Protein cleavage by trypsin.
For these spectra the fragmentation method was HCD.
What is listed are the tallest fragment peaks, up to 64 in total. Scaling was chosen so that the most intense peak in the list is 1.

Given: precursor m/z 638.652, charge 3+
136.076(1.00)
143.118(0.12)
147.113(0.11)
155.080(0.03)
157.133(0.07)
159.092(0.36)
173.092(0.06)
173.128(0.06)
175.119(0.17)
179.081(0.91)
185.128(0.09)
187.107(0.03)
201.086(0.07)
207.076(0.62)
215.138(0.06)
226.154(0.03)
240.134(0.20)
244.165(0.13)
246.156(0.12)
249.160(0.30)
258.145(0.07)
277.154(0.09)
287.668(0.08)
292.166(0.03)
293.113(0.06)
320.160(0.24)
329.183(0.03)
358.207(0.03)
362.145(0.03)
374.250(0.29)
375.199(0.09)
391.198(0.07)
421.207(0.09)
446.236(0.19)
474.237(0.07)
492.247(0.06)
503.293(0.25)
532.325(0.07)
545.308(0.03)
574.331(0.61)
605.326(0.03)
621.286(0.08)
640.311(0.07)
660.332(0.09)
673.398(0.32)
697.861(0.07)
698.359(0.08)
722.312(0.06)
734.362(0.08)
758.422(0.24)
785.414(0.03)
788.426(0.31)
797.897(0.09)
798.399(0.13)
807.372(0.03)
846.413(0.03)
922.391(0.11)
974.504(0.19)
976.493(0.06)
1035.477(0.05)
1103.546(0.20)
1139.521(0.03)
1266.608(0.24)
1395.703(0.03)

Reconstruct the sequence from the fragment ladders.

The precursor m/z of 638.652 at charge 3+ translates to a neutral mass of 1912.934 Da.

y series, read from the C-terminus, starting from water plus a proton (19.018):
y1 147.113: +128.095 = K
y3 374.250: +227.137 = a gap that could be A + R, or L/I + N, or Q + V
y4 503.293: +129.043 = E
y5 574.331: +71.038 = A
y6 673.398: +99.067 = V
y7 788.426: +115.028 = D
y8 974.504: +186.078 = W
y9 1103.546: +129.042 = E
y10 1266.608: +163.062 = Y
The whole peptide (MH+) lies 647.33 above the last y ion, matching a gap that this step does not resolve

Start at 1.007 (a proton) and follow the b series from the N-terminus:
b1 207.076: +206.069 = Y with the terminal +43.01
b2 320.160: +113.084 = L/I
b3 391.198: +71.038 = A

From b 391.198, y 1266.608 and the neutral mass: 257.14 = a gap that could be E + K, or R + T

Reading, N- to C-terminus: (+43.01)-YLA[257.14]YEWDVAE[227.137]K (unresolved stretches are given as masses). L = Leu or Ile.

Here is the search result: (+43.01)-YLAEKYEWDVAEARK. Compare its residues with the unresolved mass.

The gap of 257.14 is EK, calculated 257.138.
The gap of 227.137 is AR, calculated 227.138.
The peptide's calculated mass is 1912.932 Da.

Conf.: 99%
What each peak is: {"imm(Y)": 136.076, "y1": 147.113, "internal LA-CO": 157.133, "imm(W)": 159.092, "internal AE-CO": 173.092, "a1": 179.081, "internal LA": 185.128, "internal AE": 201.086, "b1": 207.076, "internal EK-H2O": 240.134, "internal EK": 258.145, "y5++": 287.668, "a2": 292.166, "internal YE": 293.113, "b2": 320.160, "internal AEK": 329.183, "y3": 374.250, "b3": 391.198, "internal EKY": 421.207, "internal AEKY": 492.247, "y4": 503.293, "y5": 574.331, "y6": 673.398, "y11++": 697.861, "y11++ isotope": 698.359, "y7": 788.426, "y13++": 797.897, "y13++ isotope": 798.399, "y8": 974.504, "y9": 1103.546, "y10": 1266.608}